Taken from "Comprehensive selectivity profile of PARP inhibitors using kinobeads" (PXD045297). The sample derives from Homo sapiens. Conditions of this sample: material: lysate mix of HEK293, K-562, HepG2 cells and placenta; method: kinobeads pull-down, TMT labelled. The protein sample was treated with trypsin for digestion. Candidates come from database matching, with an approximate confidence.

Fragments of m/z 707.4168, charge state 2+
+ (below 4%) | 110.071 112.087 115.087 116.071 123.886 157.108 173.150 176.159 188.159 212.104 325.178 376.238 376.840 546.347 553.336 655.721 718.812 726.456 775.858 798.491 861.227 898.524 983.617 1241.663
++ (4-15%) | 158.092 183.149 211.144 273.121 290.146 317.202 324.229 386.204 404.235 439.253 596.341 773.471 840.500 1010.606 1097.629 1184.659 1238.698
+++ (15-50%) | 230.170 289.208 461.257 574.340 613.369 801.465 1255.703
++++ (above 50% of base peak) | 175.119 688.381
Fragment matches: y1 175.119, b5 688.381, b6 801.465, whole tag 230.170, y5 613.369, b3 461.257, a1 289.208, b4 574.340, y10 1097.629, b1 317.202, internal PLLD 439.253, internal LP 211.144, a6 773.471, internal LP-28 183.149, y1-17 158.092, y3-17 386.204, b2 404.235, y5-17 596.341, y2-17 273.121, internal LPL 324.229, y7 840.500, y9 1010.606, y2 290.146, b7 898.524, Imm-R-17 112.087, a2 376.238, a4 546.347, y6 726.456, y1-18 157.108
Call: [TMT6plex]-SSGINLPLLDR
Conf.: near certain, 99%
Modifications: a TMT 6/10/11-plex tag on the N-terminus | Calculated monoisotopic mass: 1412.8190 Da | Error: +0.0 ppm | Matched intensity: 84% | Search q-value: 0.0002 | From protein: Ephrin type-B receptor 2 (EPHB2, P29323) | Species: Homo sapiens | Precursor neutral mass: 1412.819 Da | Cleavage: one end was not made by the enzyme